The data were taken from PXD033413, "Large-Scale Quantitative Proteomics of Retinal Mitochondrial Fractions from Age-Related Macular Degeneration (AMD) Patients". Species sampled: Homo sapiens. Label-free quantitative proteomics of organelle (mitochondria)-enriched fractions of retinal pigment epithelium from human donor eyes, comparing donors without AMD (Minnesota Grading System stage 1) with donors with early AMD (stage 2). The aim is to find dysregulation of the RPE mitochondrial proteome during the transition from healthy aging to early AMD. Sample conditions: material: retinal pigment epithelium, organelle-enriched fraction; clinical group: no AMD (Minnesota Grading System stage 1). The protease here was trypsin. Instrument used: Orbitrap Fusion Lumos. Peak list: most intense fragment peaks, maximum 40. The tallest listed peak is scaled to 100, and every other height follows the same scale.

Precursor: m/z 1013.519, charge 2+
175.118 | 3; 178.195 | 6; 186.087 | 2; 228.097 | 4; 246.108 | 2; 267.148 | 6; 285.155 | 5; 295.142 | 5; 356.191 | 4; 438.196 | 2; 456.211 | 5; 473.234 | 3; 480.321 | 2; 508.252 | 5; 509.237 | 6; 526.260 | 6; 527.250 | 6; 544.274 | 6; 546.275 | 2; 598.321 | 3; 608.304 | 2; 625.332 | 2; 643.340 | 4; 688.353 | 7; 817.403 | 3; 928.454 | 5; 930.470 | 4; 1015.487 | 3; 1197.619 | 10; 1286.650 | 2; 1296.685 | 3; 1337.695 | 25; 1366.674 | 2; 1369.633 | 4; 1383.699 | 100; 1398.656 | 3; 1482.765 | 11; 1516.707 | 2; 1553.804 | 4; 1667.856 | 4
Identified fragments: 175.12 (y1) | 186.09 (internal-NA) | 228.10 (b3-H2O) | 246.11 (b3) | 285.16 (internal-GLN) | 356.19 (internal-GLNA) | 456.21 (b5-NH3) | 473.23 (b5) | 526.26 (b6-H2O) | 527.25 (b6-NH3) | 544.27 (b6) | 625.33 (b7-H2O) | 643.34 (b7) | 688.35 (y6) | 817.40 (y7) | 930.47 (y8) | 1286.65 (y11) | 1366.67 (y12-NH3) | 1383.70 (y12) | 1482.77 (y13) | 1553.80 (y14) | 1667.86 (y15)
Interpretation: STGLNAVPS[Formyl]QILEGQWAAR
P(correct): 85%
Next best: none
Modified residues: formylation on S9
Formula: C88H140N26O29
Monoisotopic mass: 2025.0280 Da
Bond coverage: 10 of 18
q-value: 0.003
Source protein: Integrin alpha-V (ITGAV, P06756)
Precursor neutral mass: 2025.023 Da